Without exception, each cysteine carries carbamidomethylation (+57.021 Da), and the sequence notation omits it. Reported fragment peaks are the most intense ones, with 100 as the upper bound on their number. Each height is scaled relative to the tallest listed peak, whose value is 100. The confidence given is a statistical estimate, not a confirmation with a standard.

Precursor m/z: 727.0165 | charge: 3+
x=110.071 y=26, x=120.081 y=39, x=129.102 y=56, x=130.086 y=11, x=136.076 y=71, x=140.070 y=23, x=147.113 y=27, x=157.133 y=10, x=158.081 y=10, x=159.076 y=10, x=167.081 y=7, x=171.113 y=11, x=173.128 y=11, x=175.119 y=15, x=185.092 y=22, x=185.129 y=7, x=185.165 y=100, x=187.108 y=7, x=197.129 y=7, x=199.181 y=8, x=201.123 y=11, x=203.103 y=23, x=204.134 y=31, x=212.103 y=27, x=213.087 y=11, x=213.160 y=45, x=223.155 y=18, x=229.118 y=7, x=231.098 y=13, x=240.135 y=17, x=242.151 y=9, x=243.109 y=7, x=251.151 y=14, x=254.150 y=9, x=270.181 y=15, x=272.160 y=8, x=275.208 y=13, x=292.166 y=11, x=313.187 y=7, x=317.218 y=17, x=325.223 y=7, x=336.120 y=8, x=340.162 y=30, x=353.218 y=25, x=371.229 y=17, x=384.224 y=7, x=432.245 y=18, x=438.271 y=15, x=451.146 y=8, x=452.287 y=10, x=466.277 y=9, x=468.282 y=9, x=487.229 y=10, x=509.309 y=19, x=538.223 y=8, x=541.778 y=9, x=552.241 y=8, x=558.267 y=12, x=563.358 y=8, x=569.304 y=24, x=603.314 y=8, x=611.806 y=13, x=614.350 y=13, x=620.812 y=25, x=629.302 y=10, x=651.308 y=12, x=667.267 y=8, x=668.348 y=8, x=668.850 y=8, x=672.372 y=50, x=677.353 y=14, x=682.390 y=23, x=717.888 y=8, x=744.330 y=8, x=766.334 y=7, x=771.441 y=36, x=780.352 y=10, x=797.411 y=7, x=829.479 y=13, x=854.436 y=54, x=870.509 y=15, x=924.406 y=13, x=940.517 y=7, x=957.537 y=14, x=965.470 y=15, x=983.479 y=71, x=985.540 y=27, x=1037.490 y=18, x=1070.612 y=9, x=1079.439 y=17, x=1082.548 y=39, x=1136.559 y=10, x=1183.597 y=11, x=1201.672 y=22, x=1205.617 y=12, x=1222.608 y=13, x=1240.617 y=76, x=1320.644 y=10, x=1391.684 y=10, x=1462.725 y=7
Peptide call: ETPNQFAADGYDVVYAYKK 99%
Mods: none
Chemical formula: C100H143N23O32
Precursor mass error: +0.3 ppm
Explained intensity: 31%
Cleavages seen: 13 of 18
Order not shown by the fragments: E1-T2, P3-F6, G10-Y11
Assigned peaks: 147.113 = y1, 275.208 = y2, 438.271 = y3, 509.309 = y4, 672.372 = y5, 771.441 = y6, 870.509 = y7, 985.540 = y8, 1205.617 = y10, 603.314 = y10++, 1320.644 = y11, 1391.684 = y12, 1462.725 = y13, 231.098 = b2, 129.102 = y1-H2O, 130.086 = y1-NH3, 213.087 = b2-H2O, 552.241 = b5-H2O, 203.103 = a2, 336.120 = internal DGY, 340.162 = internal PNQ, 451.146 = internal DGYD, 487.229 = internal PNQF, 558.267 = internal PNQFA, 629.302 = internal PNQFAA, 120.081 = imm F, 136.076 = imm Y

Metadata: Digested with trypsin. Measured on Orbitrap Exploris 480 (HCD).